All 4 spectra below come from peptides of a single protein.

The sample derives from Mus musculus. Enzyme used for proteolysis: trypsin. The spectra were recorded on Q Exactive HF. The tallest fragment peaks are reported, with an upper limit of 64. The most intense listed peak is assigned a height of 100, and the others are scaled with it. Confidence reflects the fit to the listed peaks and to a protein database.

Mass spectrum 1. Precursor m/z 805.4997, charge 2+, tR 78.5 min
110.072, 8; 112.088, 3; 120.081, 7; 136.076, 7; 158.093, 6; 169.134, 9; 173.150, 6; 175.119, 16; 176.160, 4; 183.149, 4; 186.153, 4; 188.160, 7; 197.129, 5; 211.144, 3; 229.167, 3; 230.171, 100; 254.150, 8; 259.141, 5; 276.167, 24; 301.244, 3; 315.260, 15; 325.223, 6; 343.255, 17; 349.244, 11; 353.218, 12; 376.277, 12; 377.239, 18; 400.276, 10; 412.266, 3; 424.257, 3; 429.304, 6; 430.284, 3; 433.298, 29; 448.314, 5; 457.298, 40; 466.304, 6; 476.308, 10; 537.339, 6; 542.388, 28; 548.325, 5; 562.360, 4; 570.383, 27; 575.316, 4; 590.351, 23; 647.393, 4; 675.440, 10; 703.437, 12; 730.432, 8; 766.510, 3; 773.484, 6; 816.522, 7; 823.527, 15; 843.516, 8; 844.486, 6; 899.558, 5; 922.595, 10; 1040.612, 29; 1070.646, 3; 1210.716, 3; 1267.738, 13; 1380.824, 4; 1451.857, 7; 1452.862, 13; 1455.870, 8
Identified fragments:
- whole tag, 230.171
- b3, 457.298
- y10, 1040.612
- a4, 542.388
- b4, 570.383
- y2, 276.167
- b1, 343.255
- y1, 175.119
- b7, 823.527
- a1, 315.260
- y13, 1267.738
- int(PVGV), 353.218
- b2, 400.276
- b8, 922.595
- int(PVG), 254.150
- y8, 844.486
- int(PVGVI), 466.304
- int(PVGVIA), 537.339
- a3, 429.304
- y1-17, 158.093
- y2-17, 259.141
- y5, 575.316
- Imm-R-17, 112.088
- y12, 1210.716
- b6, 766.510
Best match: (tmt)-LGGIPVGVIAVETR
Probability correct: 0.99

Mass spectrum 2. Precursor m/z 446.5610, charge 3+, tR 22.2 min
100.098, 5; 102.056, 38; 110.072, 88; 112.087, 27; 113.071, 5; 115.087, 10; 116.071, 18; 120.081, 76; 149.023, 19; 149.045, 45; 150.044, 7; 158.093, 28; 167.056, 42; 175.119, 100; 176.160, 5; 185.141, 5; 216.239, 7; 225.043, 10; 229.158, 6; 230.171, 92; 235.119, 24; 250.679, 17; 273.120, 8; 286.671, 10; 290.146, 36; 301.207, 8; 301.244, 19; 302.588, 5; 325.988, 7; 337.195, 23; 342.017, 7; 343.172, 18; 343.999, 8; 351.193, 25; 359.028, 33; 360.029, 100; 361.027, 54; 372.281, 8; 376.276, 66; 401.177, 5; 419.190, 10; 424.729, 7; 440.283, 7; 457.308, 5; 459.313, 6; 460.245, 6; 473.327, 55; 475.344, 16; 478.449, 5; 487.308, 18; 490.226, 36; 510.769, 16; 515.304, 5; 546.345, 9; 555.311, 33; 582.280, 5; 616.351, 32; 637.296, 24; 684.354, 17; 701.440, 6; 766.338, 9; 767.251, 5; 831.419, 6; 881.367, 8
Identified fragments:
- y1, 175.119
- whole tag, 230.171
- Imm-F, 120.081
- Imm-E, 102.056
- y2, 290.146
- y4, 490.226
- b3-17, 555.311
- y1-17, 158.093
- Imm-R-17, 112.087
- b4^2, 351.193
- y5, 637.296
- b4-17, 684.354
- y3, 419.190
- b3^2, 286.671
- y6, 766.338
- y2-17, 273.120
- b1, 301.207
- y7, 881.367
- b2-17, 440.283
- b5^2, 424.729
- b2^2, 229.158
- b6^2, 460.245
- b5-17, 831.419
- b8^2, 582.280
- y3-18, 401.177
- b2, 457.308
Best match: (tmt)-ARDEFAEDR
Probability correct: 0.99

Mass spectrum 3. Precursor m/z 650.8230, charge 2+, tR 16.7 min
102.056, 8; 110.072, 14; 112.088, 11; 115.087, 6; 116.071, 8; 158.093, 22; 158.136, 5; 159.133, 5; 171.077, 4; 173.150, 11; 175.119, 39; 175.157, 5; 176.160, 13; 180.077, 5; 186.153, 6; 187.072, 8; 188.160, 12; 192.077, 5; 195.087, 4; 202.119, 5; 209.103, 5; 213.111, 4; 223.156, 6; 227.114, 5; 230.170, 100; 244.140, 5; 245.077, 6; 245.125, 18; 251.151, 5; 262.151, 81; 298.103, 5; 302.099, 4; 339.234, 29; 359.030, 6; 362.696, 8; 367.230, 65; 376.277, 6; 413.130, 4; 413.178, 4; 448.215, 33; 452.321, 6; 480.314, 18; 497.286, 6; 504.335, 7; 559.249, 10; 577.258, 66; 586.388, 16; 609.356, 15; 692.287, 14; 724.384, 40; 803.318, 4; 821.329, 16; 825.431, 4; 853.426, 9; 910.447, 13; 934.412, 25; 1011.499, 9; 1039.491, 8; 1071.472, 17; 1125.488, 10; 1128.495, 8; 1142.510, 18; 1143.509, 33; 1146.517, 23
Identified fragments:
- whole tag, 230.170
- y2, 262.151
- y5, 577.258
- b1, 367.230
- b4, 724.384
- y1, 175.119
- y4, 448.215
- a1, 339.234
- y8, 934.412
- y1-17, 158.093
- y2-17, 245.125
- b2, 480.314
- y7, 821.329
- b3, 609.356
- y6, 692.287
- Imm-H, 110.072
- b6, 910.447
- Imm-R-17, 112.088
- y5-18, 559.249
- a7, 1011.499
- b5, 853.426
- b7, 1039.491
- b4^2, 362.696
- int(EG), 187.072
- Imm-E, 102.056
- int(ED), 245.077
- a2, 452.321
- y2-18, 244.140
- y7-18, 803.318
- a5, 825.431
- int(DEG), 302.099
Best match: (tmt)-HIEDEGESR
Probability correct: 0.99

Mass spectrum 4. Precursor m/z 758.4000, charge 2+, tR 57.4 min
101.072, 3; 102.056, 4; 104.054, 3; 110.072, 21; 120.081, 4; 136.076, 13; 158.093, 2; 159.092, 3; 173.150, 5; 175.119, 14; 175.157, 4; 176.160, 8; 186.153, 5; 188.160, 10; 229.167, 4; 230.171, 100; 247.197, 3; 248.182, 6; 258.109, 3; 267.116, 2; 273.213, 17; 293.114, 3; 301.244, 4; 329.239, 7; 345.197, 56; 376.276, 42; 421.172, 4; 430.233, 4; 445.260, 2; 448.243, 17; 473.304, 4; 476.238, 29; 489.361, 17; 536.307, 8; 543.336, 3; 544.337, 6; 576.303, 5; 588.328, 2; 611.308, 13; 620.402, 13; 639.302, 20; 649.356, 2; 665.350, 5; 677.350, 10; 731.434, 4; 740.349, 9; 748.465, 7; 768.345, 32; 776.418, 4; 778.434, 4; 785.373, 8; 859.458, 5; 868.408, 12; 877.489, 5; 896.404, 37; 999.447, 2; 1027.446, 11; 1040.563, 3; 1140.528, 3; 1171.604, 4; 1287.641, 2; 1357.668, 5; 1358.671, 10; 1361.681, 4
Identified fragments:
- whole tag, 230.171
- b1, 345.197
- y1, 376.276
- b5, 896.404
- b4, 768.345
- b2, 476.238
- b3, 639.302
- a2, 448.243
- y2, 489.361
- y3, 620.402
- Imm-Y, 136.076
- a3, 611.308
- a5, 868.408
- b6, 1027.446
- a4, 740.349
- y4, 748.465
- y7, 1171.604
- y4-17, 731.434
- Imm-E, 102.056
- int(YEQ), 421.172
- Imm-M, 104.054
- Imm-Q, 101.072
- b7, 1140.528
- y6, 1040.563
- int(EQ), 258.109
- int(YE), 293.114
- a6, 999.447
Best match: (tmt)-DMYEQMLK(tmt)
Probability correct: 0.90
Another precursor seems to contribute: (tmt)-AGSMTVTVGETC(cam)ALEC(cam)K(tmt), charge 3, m/z 758.05; its peaks: b3 445.260, y2 536.307, b4 576.303, y3 665.350, b5 677.350, b6 776.418, y4 778.434

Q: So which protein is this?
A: Acetyl-CoA carboxylase 2 (Acacb, E9Q4Z2).